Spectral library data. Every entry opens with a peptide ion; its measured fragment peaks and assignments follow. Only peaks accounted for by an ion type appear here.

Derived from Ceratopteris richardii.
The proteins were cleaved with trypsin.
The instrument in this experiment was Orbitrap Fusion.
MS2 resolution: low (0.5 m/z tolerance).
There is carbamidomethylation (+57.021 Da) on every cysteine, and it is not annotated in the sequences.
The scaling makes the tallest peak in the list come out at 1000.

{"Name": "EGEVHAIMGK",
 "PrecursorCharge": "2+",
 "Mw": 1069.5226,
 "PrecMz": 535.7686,
 "mass": [335.1, 448.3, 471.4, 519.1, 520.3, 524.3, 526.8, 656.3, 657.3, 736.2],
 "RelativeIntensity": [25, 26, 79, 117, 27, 24, 1000, 42, 15, 22],
 "annotation": ["y3", "y4", "y9^2+", "y5", "y5 isotope", "a5", "prec-H2O^2+", "y6", "y6 isotope", "b7"]}
Conf.: 0.99